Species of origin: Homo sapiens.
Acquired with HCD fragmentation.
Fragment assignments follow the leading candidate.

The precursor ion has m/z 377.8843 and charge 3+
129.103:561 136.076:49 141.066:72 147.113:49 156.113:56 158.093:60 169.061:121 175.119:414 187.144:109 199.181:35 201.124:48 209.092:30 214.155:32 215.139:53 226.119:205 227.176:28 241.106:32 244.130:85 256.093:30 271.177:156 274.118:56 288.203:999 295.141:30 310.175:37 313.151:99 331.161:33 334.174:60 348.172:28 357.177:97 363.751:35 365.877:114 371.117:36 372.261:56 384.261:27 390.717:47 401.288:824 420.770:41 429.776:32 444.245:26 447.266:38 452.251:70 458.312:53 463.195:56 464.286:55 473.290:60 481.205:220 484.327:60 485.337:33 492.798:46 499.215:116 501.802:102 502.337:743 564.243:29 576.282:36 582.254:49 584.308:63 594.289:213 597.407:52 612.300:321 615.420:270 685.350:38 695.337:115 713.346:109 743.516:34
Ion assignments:
  288.203 y2
  401.288 y3
  502.337 y4
  175.119 y1
  612.300 b6-H2O
  615.420 y5
  271.177 y2-NH3
  169.061 b2-H2O
  499.215 b5-H2O
  713.346 b7-H2O
  187.144 int. LT-CO
  501.802 y9++
  313.151 int. SDK-H2O
  357.177 b7-H2O++
  244.130 int. DK
  473.290 y8++
  158.093 y1-NH3
  484.327 y4-H2O
  372.261 y6++
  464.286 y8-H2O++
  215.139 int. LT
  597.407 y5-H2O
  492.798 y9-H2O++
  420.770 y7-H2O++
  371.117 b4-H2O
  199.181 int. IL-CO
  363.751 y6-NH3++
  743.516 y6
  331.161 int. SDK
  429.776 y7++
  256.093 b3-H2O
  227.176 int. IL
  384.261 y3-NH3
  444.245 int. SDKL
Plausible peptides:
- EGSDKLTILR	0.99
Modifications: none; Molecular formula: C48H86N14O17; Monoisotopic mass: 1130.6295 Da; Intensity explained: 68%; Precursor neutral mass: 1130.631 Da